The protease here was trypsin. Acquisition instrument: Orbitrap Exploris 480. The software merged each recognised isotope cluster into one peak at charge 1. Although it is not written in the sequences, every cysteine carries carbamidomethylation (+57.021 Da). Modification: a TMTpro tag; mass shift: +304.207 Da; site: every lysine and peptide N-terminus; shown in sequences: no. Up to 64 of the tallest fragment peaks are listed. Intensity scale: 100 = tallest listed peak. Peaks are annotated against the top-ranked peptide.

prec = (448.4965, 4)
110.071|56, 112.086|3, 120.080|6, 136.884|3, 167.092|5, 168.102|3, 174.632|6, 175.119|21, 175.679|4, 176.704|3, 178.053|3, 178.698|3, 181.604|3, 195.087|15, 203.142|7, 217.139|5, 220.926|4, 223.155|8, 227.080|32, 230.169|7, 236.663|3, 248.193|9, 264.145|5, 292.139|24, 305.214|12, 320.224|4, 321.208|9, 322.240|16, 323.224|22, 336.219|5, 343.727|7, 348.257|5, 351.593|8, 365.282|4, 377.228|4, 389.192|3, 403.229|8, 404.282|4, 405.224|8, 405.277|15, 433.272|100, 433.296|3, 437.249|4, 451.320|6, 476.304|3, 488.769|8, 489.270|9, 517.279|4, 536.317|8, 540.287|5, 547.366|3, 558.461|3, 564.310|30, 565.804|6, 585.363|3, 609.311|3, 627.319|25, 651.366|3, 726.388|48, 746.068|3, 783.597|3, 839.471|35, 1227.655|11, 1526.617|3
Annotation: 175.12 (y1) | 403.23 (y3) | 540.29 (y4) | 627.32 (y5) | 726.39 (y6) | 839.47 (y7) | 488.77 (y8²⁺) | 517.28 (y9²⁺) | 565.80 (y10²⁺) | 1227.66 (y11) | 433.27 (b1) | 564.31 (b2) | 609.31 (y5-H2O) | 405.28 (a1) | 536.32 (a2) | 167.09 (GH-CO internal) | 195.09 (GH internal) | 292.14 (PGH internal) | 389.19 (PPGH internal) | 405.22 (PGHI internal) | 437.25 (HIVS internal) | 110.07 (immonium H) | 112.09 (immonium R-NH3) | 305.21 (intact tag) | 489.27 (y8²⁺ M+1)
Best match: QMPPGHIVSHLDR - 99%
Precursor mass error: -0.7 ppm; Share of listed intensity explained: 66%